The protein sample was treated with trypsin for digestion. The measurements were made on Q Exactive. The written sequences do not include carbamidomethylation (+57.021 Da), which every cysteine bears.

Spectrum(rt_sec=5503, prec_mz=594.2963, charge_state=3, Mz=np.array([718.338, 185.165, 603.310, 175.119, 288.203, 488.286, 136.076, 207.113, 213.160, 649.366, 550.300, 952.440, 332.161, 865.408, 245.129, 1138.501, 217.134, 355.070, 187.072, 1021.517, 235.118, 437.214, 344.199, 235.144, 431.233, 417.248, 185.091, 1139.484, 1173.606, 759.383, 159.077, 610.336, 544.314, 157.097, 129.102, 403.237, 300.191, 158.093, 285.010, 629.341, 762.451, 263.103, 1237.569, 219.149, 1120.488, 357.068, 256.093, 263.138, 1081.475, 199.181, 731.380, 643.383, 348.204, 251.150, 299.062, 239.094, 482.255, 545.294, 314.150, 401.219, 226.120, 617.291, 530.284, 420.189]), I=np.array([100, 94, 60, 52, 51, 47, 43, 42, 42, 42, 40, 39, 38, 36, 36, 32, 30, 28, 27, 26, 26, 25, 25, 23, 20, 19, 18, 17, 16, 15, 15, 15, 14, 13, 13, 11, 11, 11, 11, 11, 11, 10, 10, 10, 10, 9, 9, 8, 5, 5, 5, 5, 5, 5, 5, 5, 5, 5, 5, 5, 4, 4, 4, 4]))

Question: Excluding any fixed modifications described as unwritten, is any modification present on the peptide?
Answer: None.

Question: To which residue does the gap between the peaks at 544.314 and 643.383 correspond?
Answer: The peaks are 99.069 apart, matching valine (V) with residue mass 99.068.

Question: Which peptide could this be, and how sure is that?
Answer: VISPFVGESFDDAELR (prob. 99%)

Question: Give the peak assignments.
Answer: 175.119 [y1+], 288.203 [y2+], 417.248 [y3+], 488.286 [y4+], 603.310 [y5+], 718.338 [y6+], 865.408 [y7+], 952.440 [y8+], 1081.475 [y9+], 1138.501 [y10+], 1237.569 [y11+], 213.160 [b2+], 300.191 [b3+], 544.314 [b5+], 643.383 [b6+], 158.093 [y1-NH3+], 1120.488 [y10-H2O+], 185.165 [a2+], 129.102 [internal-VG-CO], 157.097 [internal-VG], 159.077 [internal-GE-CO], 185.091 [internal-SP], 187.072 [internal-GE], 217.134 [internal-PF-CO], 245.129 [internal-PF], 263.103 [internal-FD], 314.150 [internal-SPF-H2O], 332.161 [internal-SPF], 344.199 [internal-PFV], 401.219 [internal-PFVG], 617.291 [internal-PFVGES]
Probably mixed in: YVPHLPAGGEIVLFDR/3 at m/z 594.99, with 263.138 [b2+], 437.214 [y3+], 550.300 [y4+], 610.336 [b5+], 649.366 [y5+], 762.451 [y6+], 1021.517 [b10+]